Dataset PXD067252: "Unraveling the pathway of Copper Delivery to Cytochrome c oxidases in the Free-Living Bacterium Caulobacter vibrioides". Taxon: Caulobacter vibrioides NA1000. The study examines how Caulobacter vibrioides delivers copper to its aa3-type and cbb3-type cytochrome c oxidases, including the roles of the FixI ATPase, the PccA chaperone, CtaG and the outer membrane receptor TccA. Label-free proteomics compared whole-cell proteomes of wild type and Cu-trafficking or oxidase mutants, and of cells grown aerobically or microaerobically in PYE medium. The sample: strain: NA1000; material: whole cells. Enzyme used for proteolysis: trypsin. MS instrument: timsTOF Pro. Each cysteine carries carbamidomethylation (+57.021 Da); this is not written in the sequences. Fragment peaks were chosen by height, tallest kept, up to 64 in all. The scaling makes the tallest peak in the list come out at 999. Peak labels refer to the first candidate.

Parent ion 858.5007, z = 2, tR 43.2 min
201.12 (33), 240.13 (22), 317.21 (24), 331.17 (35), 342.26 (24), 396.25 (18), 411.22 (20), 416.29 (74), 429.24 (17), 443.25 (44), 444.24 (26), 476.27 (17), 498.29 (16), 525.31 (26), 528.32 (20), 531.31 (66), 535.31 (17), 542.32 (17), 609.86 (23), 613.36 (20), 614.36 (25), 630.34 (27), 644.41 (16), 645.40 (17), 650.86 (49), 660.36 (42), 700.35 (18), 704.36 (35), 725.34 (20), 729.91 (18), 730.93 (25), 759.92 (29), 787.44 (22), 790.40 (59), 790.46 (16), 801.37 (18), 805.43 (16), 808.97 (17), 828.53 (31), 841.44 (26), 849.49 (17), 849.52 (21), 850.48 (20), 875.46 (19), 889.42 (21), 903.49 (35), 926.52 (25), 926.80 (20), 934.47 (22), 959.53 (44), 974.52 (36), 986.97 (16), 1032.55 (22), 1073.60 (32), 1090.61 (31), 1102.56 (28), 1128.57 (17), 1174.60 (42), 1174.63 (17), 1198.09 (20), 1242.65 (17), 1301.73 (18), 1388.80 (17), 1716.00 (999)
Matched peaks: {"y3": 317.21, "y4": 416.29, "b5": 498.29, "y5": 531.31, "y11^2": 609.86, "y6": 644.41, "b12^2": 650.86, "y13^2": 730.93, "y15^2": 808.97, "y8": 828.53, "precursor-18^2": 849.49, "b9": 959.53, "y10-17": 1073.60, "y10": 1090.61, "precursor": 1716.00}
Top hit: VVGIEKDFAIIDVGLK
P(correct): 99%
Formula: C80H134N18O23; Precursor mass error: -0.0 ppm; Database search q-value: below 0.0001; From protein: 30S ribosomal protein S1 (CCNA_03702, A0A0H3CCW5); Protein's organism: Caulobacter vibrioides; Residues the ladder does not order: V2-G3, I4-E5, D7-F8, G14-K16
Likely interfering peptide: TLDLVAEALEQGETVK, 2+, precursor 858.46. Ions: b4 443.25, b5 542.32, b6 613.36, y7 790.40, y8 903.49, b9 926.52, y9 974.52, y11 1174.60